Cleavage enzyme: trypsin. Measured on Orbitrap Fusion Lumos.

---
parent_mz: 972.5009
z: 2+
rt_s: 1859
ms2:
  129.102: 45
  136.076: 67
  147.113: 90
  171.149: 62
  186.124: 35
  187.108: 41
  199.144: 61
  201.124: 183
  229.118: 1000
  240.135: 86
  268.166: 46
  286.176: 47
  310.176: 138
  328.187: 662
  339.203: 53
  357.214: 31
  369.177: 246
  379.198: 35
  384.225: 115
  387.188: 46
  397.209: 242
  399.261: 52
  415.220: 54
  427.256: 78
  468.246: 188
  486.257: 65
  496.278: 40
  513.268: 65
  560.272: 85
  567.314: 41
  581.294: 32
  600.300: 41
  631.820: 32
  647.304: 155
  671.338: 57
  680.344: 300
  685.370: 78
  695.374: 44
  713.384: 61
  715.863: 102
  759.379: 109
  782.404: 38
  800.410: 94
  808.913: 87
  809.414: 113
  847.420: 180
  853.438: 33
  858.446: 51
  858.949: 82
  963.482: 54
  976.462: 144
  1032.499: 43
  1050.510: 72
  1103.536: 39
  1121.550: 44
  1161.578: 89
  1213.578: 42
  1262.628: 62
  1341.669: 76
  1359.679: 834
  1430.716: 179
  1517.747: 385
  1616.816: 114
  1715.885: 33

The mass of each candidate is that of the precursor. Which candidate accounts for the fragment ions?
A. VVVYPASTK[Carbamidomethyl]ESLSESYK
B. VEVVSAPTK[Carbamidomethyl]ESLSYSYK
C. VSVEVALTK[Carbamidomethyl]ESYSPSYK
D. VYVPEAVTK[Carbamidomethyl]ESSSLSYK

B, that is, VEVVSAPTK[Carbamidomethyl]ESLSYSYK. Count of matched b and y ions: 4 for A, 24 for B, 11 for C and 3 for D.

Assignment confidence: 90%
Annotated peaks: 129.102 -> y1-H2O+, 136.076 -> imm. Y, 147.113 -> y1+, 171.149 -> int VV-CO, 187.108 -> int VS, 199.144 -> int VV, 201.124 -> a2+, 229.118 -> b2+, 268.166 -> int VVS-H2O, 286.176 -> int VVS, 310.176 -> y2+, 328.187 -> b3+, 357.214 -> int VVSA, 379.198 -> y3-H2O+, 384.225 -> int PTK[Carbamidomethyl], 397.209 -> y3+, 399.261 -> a4+, 415.220 -> int EVVS, 427.256 -> b4+, 496.278 -> b5-H2O+, 513.268 -> int PTK[Carbamidomethyl]E, 560.272 -> y4+, 567.314 -> b6-H2O+, 581.294 -> y9++, 600.300 -> int PTK[Carbamidomethyl]ES, 631.820 -> y10++, 647.304 -> y5+, 671.338 -> y11-H2O++, 680.344 -> y11++, 713.384 -> int PTK[Carbamidomethyl]ESL, 715.863 -> y12++, 759.379 -> y13++, 808.913 -> y14++, 809.414 -> y14++ 13C, 847.420 -> y7+, 858.446 -> y15++, 858.949 -> y15++ 13C, 976.462 -> y8+, 1161.578 -> y9+, 1262.628 -> y10+, 1341.669 -> y11-H2O+, 1359.679 -> y11+, 1430.716 -> y12+, 1517.747 -> y13+, 1616.816 -> y14+, 1715.885 -> y15+